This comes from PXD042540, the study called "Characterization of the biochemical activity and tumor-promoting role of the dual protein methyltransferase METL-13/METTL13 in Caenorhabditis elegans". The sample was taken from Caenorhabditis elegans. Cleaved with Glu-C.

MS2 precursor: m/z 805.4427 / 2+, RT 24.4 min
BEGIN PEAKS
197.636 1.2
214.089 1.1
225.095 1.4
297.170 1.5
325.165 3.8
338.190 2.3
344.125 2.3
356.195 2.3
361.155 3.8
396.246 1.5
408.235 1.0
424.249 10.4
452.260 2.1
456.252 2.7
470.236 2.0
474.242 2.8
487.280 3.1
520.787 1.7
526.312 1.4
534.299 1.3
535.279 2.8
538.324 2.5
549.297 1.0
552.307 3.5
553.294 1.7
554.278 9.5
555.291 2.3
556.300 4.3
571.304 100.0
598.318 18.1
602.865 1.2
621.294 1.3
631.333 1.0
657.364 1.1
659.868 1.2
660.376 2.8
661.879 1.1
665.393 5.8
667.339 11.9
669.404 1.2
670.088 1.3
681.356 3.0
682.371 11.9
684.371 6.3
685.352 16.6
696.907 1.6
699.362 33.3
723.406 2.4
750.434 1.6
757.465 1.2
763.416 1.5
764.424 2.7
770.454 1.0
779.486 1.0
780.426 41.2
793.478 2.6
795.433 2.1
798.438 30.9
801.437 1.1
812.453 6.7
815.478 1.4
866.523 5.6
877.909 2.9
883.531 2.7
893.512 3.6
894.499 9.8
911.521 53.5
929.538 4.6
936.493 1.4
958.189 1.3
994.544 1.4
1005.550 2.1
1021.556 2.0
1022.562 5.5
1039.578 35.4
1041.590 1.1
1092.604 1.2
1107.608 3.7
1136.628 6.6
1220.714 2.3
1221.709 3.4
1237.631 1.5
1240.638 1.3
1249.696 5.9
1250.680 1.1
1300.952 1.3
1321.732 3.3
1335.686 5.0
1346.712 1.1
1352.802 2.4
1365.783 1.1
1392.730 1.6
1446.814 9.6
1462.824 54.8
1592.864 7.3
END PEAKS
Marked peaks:
571.30,y5
699.36,y6 +Q
812.45,y7 +L
598.32,b5
685.35,b6 +S
798.44,b7 +L
911.52,b8 +L
1039.58,b9 +Q
1136.63,b10 +P
1249.70,b11 +L
1462.82,b13 +NV
456.25,y4-H2O
553.29,y5-H2O
554.28,y5-NH3
681.36,y6-H2O
795.43,y7-NH3
994.54,y9-H2O
1237.63,y11-NH3
667.34,b6-H2O
780.43,b7-H2O
893.51,b8-H2O
894.50,b8-NH3
1021.56,b9-H2O
1022.56,b9-NH3
1346.71,b12-NH3
356.20,int. INQ
Candidate: [Acetyl]-VTINQSLLQPLNVE
Conf.: 75%
Other contenders: none close